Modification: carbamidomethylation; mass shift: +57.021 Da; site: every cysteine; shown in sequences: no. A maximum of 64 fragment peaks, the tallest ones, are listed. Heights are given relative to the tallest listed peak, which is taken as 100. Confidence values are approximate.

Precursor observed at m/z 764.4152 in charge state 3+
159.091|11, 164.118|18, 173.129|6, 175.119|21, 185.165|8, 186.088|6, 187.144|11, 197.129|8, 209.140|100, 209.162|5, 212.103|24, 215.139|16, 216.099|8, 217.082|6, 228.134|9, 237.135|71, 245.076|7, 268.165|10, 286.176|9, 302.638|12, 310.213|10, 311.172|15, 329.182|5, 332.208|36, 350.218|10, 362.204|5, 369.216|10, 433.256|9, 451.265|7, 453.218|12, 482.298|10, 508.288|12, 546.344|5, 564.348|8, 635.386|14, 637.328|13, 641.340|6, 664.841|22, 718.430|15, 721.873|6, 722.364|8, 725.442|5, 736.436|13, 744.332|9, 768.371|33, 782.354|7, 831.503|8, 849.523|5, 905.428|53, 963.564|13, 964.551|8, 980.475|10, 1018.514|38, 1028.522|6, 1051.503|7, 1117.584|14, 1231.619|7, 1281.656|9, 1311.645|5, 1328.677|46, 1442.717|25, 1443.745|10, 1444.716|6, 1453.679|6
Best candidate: HVLTLATINPNVIHMEYAVR
Confidence: confident, 99%
Alternatives: none close
Chemical formula: C103H167N29O28S | Calculated mass: 2290.2256 Da | Share of listed intensity explained: 77% | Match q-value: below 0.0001 | Protein: alanine transaminase (EmuJ_000317500, A0A068XV98) | Protein's organism: Echinococcus multilocularis
Labelled peaks:
* 175.12 = y1+
* 187.14 = internal-LT-CO
* 197.13 = internal-LT-H2O
* 209.14 = a2+
* 212.10 = internal-NP
* 215.14 = internal-LT
* 228.13 = internal-IN
* 237.14 = b2+
* 268.17 = internal-TLA-H2O
* 286.18 = internal-TLA
* 311.17 = internal-PNV
* 329.18 = internal-TIN
* 332.21 = b3-H2O+
* 350.22 = b3+
* 433.26 = b4-H2O+
* 451.27 = b4+
* 453.22 = y7++
* 508.29 = y4+
* 546.34 = b5-H2O+
* 564.35 = b5+
* 635.39 = b6+
* 637.33 = y5+
* 664.84 = y11++
* 718.43 = b7-H2O+
* 721.87 = y12++
* 736.44 = b7+
* 768.37 = y6+
* 831.50 = b8-H2O+
* 849.52 = b8+
* 905.43 = y7+
* 963.56 = b9+
* 1018.51 = y8+
* 1117.58 = y9+
* 1231.62 = y10+
* 1311.65 = y11-NH3+
* 1328.68 = y11+
* 1442.72 = y12+

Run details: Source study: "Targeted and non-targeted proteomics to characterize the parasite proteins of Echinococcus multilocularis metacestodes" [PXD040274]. Sample source (organism): Echinococcus multilocularis. Enzymatic digestion was performed using trypsin. Peptide fragmentation: HCD.